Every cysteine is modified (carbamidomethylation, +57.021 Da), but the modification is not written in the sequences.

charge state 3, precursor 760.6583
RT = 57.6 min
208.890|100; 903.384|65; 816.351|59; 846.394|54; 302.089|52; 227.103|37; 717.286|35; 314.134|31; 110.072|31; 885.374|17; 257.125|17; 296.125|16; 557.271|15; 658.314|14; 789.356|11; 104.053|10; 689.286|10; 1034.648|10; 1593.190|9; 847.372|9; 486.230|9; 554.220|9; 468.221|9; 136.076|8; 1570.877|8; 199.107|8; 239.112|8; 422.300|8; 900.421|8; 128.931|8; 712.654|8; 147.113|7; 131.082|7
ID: HASEEYVSPESSMGMTAASAHT (strong)
Elemental formula: C93H142N26O37S2; Theoretical neutral mass: 2278.9471 Da; Error: +2.6 ppm; Share of listed intensity explained: 59%; Cleavages seen: 9 of 21; Neutral mass: 2278.953 Da
Annotated peaks: immonium M = 104.053, immonium H = 110.072, immonium Y = 136.076, int PE-CO = 199.107, int PE = 227.103, y2-H2O+ = 239.112, y2+ = 257.125, int SPE-H2O = 296.125, int SPE = 314.134, y5-H2O+ = 468.221, y5+ = 486.230, b5+ = 554.220, y6+ = 557.271, y7+ = 658.314, y14++ = 689.286, b6+ = 717.286, y8+ = 789.356, b7+ = 816.351, b8-H2O+ = 885.374, b8+ = 903.384

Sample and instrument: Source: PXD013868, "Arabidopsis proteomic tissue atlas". Sample: Arabidopsis thaliana. Experimental condition: strain: Columbia-0; genotype: wild type. Protein digestion was performed with trypsin. The mass spectrometer used was Q Exactive HF, with HCD as the fragmentation method.